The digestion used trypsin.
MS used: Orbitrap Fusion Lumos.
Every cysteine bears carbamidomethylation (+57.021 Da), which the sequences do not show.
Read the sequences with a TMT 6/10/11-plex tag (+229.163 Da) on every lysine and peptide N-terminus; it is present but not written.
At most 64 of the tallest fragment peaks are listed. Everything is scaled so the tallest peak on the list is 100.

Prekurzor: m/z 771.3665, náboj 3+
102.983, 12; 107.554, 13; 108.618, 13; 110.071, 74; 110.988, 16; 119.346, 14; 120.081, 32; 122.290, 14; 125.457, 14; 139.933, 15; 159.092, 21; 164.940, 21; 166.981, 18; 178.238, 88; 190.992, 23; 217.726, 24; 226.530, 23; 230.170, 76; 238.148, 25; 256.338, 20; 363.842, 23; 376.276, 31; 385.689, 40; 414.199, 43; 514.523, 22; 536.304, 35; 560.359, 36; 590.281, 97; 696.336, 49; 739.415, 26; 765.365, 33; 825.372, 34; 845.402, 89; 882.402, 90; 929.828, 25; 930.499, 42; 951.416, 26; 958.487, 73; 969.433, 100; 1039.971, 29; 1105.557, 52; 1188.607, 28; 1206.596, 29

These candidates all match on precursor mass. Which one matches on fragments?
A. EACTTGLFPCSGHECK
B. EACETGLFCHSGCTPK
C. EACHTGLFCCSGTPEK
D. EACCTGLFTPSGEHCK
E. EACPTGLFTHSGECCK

E, sequence EACPTGLFTHSGECCK. The b and y ions that match come to 4 for A, 2 for B, 2 for C, 3 for D and 11 for E.

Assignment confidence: 99%
Peaks accounted for: [(110.071, "imm. H"), (120.081, "imm. F"), (230.170, "cleaved tag"), (376.276, "y1"), (536.304, "y2"), (590.281, "b3"), (696.336, "y3"), (765.365, "prec-H2O+++"), (825.372, "y4"), (845.402, "b6"), (882.402, "y5"), (951.416, "y6-H2O"), (958.487, "b7"), (969.433, "y6"), (1105.557, "b8"), (1206.596, "b9")]